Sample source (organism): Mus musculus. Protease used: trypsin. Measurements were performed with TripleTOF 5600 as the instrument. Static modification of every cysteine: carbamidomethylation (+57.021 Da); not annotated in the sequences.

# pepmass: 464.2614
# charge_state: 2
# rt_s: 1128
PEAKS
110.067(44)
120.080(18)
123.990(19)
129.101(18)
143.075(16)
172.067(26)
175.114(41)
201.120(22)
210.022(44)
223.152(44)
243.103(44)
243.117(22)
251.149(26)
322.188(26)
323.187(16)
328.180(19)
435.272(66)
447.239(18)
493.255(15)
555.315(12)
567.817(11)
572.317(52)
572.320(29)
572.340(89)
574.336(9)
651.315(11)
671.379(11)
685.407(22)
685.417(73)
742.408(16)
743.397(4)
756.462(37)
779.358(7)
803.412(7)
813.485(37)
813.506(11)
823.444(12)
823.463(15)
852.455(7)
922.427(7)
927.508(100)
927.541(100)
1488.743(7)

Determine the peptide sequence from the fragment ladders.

Precursor m/z 464.2614 at 2+ works out to 926.508 Da neutral mass.

y ions: C-terminus first, starting mass water plus a proton (19.018):
y2 322.188: +303.170 = a gap, perhaps F + R
y3 435.272: +113.084 = L/I
y4 572.340: +137.068 = H
y5 685.417: +113.077 = L/I
y6 756.462: +71.045 = A
y7 813.485: +57.023 = G
Delta mass, final y ion to intact peptide (MH+): 114.03 = N

Combined: NGALHL<gap 303.170>. These steps give only the mass of each gap. L stands for leucine or isoleucine, which have the same mass.

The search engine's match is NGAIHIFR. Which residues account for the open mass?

303.170 = FR (calculated 303.170)
The whole peptide comes to 926.509 Da, against 926.508 measured.

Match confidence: high
Fragment assignments: 572.340 is y4, 685.417 is y5, 435.272 is y3, 756.462 is y6, 813.485 is y7, 322.188 is y2, 120.080 is F immonium, 493.255 is b5, 555.315 is y4-NH3